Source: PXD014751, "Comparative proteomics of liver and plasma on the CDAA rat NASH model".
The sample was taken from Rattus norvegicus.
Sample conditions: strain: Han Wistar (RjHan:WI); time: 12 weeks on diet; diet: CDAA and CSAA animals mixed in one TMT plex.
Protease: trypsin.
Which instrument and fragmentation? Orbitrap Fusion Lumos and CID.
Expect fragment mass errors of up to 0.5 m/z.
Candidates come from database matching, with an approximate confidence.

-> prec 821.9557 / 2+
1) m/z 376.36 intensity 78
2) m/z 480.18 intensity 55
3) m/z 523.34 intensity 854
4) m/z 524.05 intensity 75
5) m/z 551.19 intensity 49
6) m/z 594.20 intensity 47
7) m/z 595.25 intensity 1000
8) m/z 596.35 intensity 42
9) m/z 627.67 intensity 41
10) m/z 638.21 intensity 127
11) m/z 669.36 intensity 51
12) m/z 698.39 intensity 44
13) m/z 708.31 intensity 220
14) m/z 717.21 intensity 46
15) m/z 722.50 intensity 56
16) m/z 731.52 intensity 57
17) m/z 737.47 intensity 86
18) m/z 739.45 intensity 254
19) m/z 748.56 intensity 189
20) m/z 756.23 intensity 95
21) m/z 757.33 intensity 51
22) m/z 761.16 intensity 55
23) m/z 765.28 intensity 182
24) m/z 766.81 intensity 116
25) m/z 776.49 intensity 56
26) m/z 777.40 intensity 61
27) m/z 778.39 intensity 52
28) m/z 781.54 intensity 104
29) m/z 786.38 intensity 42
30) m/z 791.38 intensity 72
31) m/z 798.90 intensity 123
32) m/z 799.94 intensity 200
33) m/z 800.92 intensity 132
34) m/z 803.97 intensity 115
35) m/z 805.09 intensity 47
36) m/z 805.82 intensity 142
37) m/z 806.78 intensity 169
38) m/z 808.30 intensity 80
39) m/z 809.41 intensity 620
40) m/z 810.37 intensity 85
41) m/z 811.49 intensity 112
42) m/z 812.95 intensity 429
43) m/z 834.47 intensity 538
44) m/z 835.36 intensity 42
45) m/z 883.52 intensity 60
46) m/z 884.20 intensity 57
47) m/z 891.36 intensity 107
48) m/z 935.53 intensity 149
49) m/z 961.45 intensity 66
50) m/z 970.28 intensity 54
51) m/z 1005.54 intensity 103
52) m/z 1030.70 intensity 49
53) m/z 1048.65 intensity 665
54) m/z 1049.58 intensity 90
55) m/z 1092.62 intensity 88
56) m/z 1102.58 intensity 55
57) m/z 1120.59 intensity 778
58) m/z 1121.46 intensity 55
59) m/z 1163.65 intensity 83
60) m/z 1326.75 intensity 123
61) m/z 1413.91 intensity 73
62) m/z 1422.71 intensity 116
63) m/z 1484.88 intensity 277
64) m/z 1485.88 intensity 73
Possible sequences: {"[+229.1629]-SYDLTPVDK[+229.1629]F": 0.99}
Formula: C71[13C]8H121N13[15N]2O22
Error: -3.1 ppm
Matched intensity: 63%
Cleavages seen: 9 of 9
Protein: Sec1 family domain-containing protein 1 (Scfd1, Q62991)
Residues: 311-320
Protein's organism: Rattus norvegicus
Residues whose order the peaks leave open: none
Fragment assignments:
523.34 y2 +K[+229.1629]F
737.47 y4 +VD
834.47 y5 +P
935.53 y6 +T
1048.65 y7 +L
1163.65 y8 +D
1326.75 y9 +Y
480.18 b2 +[+229.1629]-SY
595.25 b3 +D
708.31 b4 +L
809.41 b5 +T
1005.54 b7 +PV
1120.59 b8 +D
739.45 b9^2+ +K[+229.1629]
1030.70 y7-18
791.38 b5-18
1102.58 b8-18
812.95 precursor-18^2+
596.35 b3 isotope
810.37 b5 isotope
835.36 y5 isotope
1049.58 y7 isotope
1121.46 b8 isotope